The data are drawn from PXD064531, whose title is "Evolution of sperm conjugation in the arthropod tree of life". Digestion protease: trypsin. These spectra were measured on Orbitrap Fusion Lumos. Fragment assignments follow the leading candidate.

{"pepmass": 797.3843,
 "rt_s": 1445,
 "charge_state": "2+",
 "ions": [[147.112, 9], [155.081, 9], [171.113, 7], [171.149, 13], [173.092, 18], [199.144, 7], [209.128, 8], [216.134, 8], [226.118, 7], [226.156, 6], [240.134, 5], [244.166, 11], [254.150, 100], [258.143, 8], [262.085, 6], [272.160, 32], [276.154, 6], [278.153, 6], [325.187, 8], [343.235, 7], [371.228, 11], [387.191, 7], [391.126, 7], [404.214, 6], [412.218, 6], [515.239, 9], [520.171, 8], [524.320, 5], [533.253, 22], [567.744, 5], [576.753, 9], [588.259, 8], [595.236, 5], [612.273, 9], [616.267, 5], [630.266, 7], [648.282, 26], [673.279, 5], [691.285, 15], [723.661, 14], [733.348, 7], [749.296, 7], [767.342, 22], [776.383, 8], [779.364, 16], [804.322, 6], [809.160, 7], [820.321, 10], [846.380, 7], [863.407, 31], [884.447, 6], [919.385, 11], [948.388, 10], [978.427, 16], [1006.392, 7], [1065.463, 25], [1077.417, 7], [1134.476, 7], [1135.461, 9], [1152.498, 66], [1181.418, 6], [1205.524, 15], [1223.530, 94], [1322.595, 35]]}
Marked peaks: 254.150 [b3-H2O], 1223.530 [y11], 1152.498 [y10], 1322.595 [y12], 272.160 [b3], 863.407 [y7], 648.282 [y5], 1065.463 [y9], 533.253 [y4], 173.092 [b2], 978.427 [y8], 1205.524 [y11-H2O], 171.149 [internal VV-CO], 371.228 [b4], 244.166 [a3], 612.273 [y11²⁺], 155.081 [b2-H2O], 147.112 [y1], 576.753 [y10²⁺], 515.239 [y4-H2O], 1135.461 [y10-NH3], 216.134 [internal SK], 776.383 [y6], 258.143 [y2-H2O], 199.144 [internal VV], 171.113 [internal VA], 1134.476 [y10-H2O], 630.266 [y5-H2O], 343.235 [a4], 387.191 [y3-NH3], 846.380 [y7-NH3], 404.214 [y3], 276.154 [y2], 567.744 [y10-H2O²⁺]
Best match: ATVVASSDSKDEQEK
Estimated confidence: 99%
Other possibilities: none
Modified residues: none | Observed mass: 1592.754 Da | Specificity: one end was not made by the enzyme